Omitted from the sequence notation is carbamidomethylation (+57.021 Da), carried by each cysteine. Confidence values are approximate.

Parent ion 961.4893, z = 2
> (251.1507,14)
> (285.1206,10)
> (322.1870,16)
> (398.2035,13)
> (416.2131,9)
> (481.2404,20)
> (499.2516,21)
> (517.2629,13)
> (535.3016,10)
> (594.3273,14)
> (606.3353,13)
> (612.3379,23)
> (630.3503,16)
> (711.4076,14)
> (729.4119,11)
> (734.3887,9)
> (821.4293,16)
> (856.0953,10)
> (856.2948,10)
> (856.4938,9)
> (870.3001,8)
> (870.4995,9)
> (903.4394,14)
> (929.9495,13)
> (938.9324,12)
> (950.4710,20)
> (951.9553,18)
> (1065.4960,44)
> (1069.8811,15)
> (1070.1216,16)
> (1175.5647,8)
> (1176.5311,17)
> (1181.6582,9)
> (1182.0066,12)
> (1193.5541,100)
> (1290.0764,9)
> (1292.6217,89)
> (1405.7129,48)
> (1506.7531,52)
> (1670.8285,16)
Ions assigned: 322.1870 = y2 | 535.3016 = y4 | 606.3353 = y5 | 734.3887 = y6 | 821.4293 = y7 | 950.4710 = y8 | 1065.4960 = y9 | 1193.5541 = y10 | 1292.6217 = y11 | 1405.7129 = y12 | 1506.7531 = y13 | 416.2131 = b5 | 517.2629 = b6 | 630.3503 = b7 | 729.4119 = b8 | 1176.5311 = y10-NH3 | 285.1206 = b4-H2O | 398.2035 = b5-H2O | 499.2516 = b6-H2O | 612.3379 = b7-H2O | 711.4076 = b8-H2O
Candidates, best first:
#1 SGASLTLVQDESQANVFR [90%]
Mass error: +5.2 ppm; Matched intensity: 71%; Backbone bonds with an ion: 11 of 17; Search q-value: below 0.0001; From protein: Protein translocase subunit SecD (secD, Q1D3B6); Observed mass: 1920.964 Da; Residues the ladder does not order: S1-L5, N15-V16, F17-R18

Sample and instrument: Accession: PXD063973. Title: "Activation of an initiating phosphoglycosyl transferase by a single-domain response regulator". Species sampled: Myxococcus xanthus DK 1622. Recorded for this sample: strain: DK1622 background; material: cells. Enzymatic digestion was performed using trypsin. How were the spectra acquired? On Orbitrap Exploris 480, using HCD.